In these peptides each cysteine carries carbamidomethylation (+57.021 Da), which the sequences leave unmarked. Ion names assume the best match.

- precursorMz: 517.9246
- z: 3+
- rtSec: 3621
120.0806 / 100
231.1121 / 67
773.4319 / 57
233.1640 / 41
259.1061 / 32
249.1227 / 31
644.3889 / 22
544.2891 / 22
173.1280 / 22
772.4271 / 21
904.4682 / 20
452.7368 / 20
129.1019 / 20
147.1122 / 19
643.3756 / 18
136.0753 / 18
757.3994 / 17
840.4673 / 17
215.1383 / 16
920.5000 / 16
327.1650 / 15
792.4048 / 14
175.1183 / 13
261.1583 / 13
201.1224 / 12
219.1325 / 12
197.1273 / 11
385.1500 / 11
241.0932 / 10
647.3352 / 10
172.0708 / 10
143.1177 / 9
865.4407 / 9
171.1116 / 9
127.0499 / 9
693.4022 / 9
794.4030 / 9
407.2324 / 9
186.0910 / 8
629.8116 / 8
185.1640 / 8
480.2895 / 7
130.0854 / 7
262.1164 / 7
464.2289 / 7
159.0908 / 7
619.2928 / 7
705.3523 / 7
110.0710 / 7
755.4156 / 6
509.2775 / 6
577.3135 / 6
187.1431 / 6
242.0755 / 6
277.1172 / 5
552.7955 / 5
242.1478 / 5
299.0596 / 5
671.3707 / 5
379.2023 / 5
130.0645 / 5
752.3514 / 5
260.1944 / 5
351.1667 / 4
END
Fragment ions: y1+ +K = 147.11 | y2+ +L = 260.19 | y3+ +M[Oxidation] = 407.23 | y4+ +H = 544.29 | y6+ +NV = 757.40 | y6++ = 379.20 | y7+ +F = 904.47 | y7++ = 452.74 | y8++ +L = 509.28 | y9++ +S = 552.80 | b2+ +EF = 277.12 | y1-H2O+ = 129.10 | y1-NH3+ = 130.09 | y4-CH4SO+ = 480.29 | y6-CH4SO+ = 693.40 | y7-CH4SO+ = 840.47 | y11-NH3++ = 629.81 | b2-H2O+ = 259.11 | a2+ = 249.12 | immonium H = 110.07 | immonium F = 120.08
Assignment: EFGNSLFNVHM[Oxidation]LK (confidence 99%)
Mods: oxidation on M11
Molecular formula: C70H106N18O20S
Error: -2.0 ppm
Intensity explained: 39%
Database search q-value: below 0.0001
Neutral mass: 1550.752 Da
Residues the ladder does not order: E1-F2, G3-N4, N8-V9

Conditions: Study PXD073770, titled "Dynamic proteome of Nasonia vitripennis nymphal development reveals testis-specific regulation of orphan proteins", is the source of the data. organism=Nasonia vitripennis. The proteins had been digested by trypsin. The instrument was Q Exactive HF.